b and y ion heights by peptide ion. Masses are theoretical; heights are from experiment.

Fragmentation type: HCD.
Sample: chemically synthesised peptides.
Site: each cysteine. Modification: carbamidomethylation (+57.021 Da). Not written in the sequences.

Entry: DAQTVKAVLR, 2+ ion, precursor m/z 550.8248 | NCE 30
175.12	230	y1+
187.07	260	b2+
288.20	80	y2+
293.71	40	y5++
315.13	250	b3+
343.24	20	y6++
387.27	130	y3+
393.76	200	y7++
416.18	280	b4+
457.79	370	y8++
458.31	599	y4+
493.31	549	y9++
515.25	40	b5+
586.40	999	y5+
685.47	579	y6+
714.38	50	b7+
786.52	889	y7+
813.45	40	b8+
914.58	140	y8+
926.53	30	b9+

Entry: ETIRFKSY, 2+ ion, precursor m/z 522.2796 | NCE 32
182.08	579	y1+
269.11	809	y2+
431.74	589	b7++
457.76	130	y7++
500.28	200	b4+
647.35	120	b5+
700.38	200	y5+
775.45	999	b6+
813.46	280	y6+
862.48	190	b7+
914.51	170	y7+

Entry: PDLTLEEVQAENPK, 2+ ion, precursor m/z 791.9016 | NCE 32
147.11	133	y1+
213.09	999	b2+
244.17	438	y2+
326.17	479	b3+
358.21	204	y3+
427.22	265	b4+
487.25	102	y4+
540.30	92	b5+
558.29	245	y5+
669.35	153	b6+
686.35	224	y6+
785.42	245	y7+
798.39	122	b7+
897.46	61	b8+
914.46	316	y8+
1043.50	530	y9+
1156.58	418	y10+
1257.63	367	y11+
1370.72	92	y12+
1485.74	92	y13+

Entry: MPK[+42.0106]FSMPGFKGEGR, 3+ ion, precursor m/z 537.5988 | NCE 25
229.10	30	b2+
232.14	91	y2+
273.65	61	y5++
347.19	30	y6++
399.21	212	b3+
418.20	212	y4+
424.22	333	y8++
489.74	30	y9++
533.26	272	y10++
546.30	121	y5+
606.80	605	y11++
633.31	61	b5+
690.33	91	b12++
691.85	635	y12++
740.37	999	y13++
750.39	61	y7+
764.35	91	b6+
847.44	182	y8+
918.42	61	b8+
1065.51	61	y10+

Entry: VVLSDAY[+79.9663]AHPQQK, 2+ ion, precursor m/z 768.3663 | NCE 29
147.11	90	y1+
199.14	849	b2+
312.23	180	b3+
500.28	679	y4+
511.73	100	y8++
569.24	70	y9++
612.76	500	y10++
637.34	90	y5+
669.30	999	y11++
708.38	170	y6+
718.83	100	y12++
899.39	60	b8+
951.41	160	y7+
1022.45	350	y8+
1036.45	220	b9+
1137.47	380	y9+
1224.50	889	y10+
1337.59	539	y11+

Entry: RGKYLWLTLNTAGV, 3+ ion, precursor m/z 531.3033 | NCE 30
118.09	420	y1+
175.11	999	y2+
246.14	80	y3+
342.22	10	b3+
402.73	10	b6++
459.27	60	b7++
505.29	30	b4+
509.80	190	b8++
566.34	220	b9++
618.37	60	b5+
623.36	350	b10++
673.88	290	b11++
709.40	90	b12++
737.91	80	b13++
804.45	60	b6+
917.54	70	b7+
1018.58	70	b8+
1131.67	50	b9+
1245.71	20	b10+

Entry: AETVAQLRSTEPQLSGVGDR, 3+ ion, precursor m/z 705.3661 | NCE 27
175.12	70	y1+
201.09	290	b2+
302.13	200	b3+
347.17	60	y3+
401.20	40	b4+
446.24	30	y4+
464.75	609	y9++
472.24	20	b5+
503.26	170	y5+
590.29	410	y6+
593.81	20	b11++
600.30	20	b6+
701.36	150	y13++
703.37	290	y7+
706.36	50	b13++
713.38	10	b7+
757.90	170	y14++
762.90	30	b14++
821.93	310	y15++
831.43	80	y8+
857.45	999	y16++
869.48	40	b8+
906.98	310	y17++
928.48	350	y9+
956.52	10	b9+
957.51	629	y18++
1022.03	10	y19++
1057.56	60	b10+
1186.61	360	b11+
1245.61	20	y12+
1411.72	20	b13+

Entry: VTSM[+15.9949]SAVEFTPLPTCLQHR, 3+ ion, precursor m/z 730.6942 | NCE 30
175.12	100	y1+
201.12	120	b2+
312.18	20	y2+
407.70	20	y6++
440.24	20	y3+
456.23	559	y7++
512.77	20	y8++
553.32	20	y4+
561.30	280	y9++
593.26	70	b6+
611.82	50	y10++
685.36	30	y11++
692.33	60	b7+
713.35	100	y5+
749.88	70	y12++
799.41	80	y13++
814.40	80	y6+
821.37	90	b8+
834.93	50	y14++
878.45	100	y15++
911.45	999	y7+
951.96	30	y16++
968.44	20	b9+
995.48	50	y17++
1024.54	60	y8+
1121.59	609	y9+
1222.64	90	y10+
1369.70	20	y11+
1498.75	20	y12+

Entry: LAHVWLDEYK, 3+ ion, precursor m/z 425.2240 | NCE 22
147.11	80	y1+
185.13	20	b2+
277.63	60	y4++
304.17	360	b5++
310.18	330	y2+
322.19	170	b3+
334.17	80	y5++
360.71	80	b6++
418.23	90	b7++
421.26	150	b4+
427.21	30	y6++
439.22	140	y3+
476.74	20	y7++
482.75	20	b8++
545.27	100	y8++
554.25	999	y4+
580.79	759	y9++
607.34	470	b5+
667.33	340	y5+
720.42	50	b6+
835.45	30	b7+
853.41	80	y6+
952.48	70	y7+
964.49	20	b8+

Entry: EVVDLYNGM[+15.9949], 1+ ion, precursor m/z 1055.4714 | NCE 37
166.05	270	y1+
223.07	420	y2+
229.12	999	b2+
328.19	370	b3+
337.12	80	y3+
443.21	440	b4+
500.18	30	y4+
556.30	50	b5+

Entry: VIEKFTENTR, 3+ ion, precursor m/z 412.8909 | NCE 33
175.12	110	y1+
213.16	40	b2+
276.17	80	y2+
390.21	190	y3+
448.24	180	y7++
512.76	60	y8++
519.25	200	y4+
569.30	50	y9++
620.30	639	y5+
767.37	999	y6+
895.46	190	y7+
1024.51	50	y8+

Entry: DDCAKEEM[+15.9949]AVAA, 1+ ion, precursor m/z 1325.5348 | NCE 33
231.06	90	b2+
391.09	719	b3+
462.13	509	b4+
478.23	30	y5+
590.22	220	b5+
719.27	999	b6+
848.31	759	b7+
864.41	140	y8+
995.34	170	b8+
1066.38	240	b9+
1095.48	70	y10+
1165.45	220	b10+
1236.49	130	b11+

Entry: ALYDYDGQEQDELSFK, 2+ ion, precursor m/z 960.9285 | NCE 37
147.11	450	y1+
185.13	999	b2+
294.18	539	y2+
348.19	110	b3+
381.21	929	y3+
463.22	200	b4+
494.30	549	y4+
623.34	380	y5+
626.28	30	b5+
738.37	320	y6+
741.31	30	b6+
866.43	180	y7+
995.47	230	y8+
1123.53	40	y9+
1180.55	240	y10+
1295.57	150	y11+
1458.64	70	y12+
1573.67	50	y13+

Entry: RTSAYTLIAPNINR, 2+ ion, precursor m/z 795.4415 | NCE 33
175.12	999	y1+
684.38	333	y6+
906.50	333	b8+
977.54	999	b9+
1433.77	333	y13+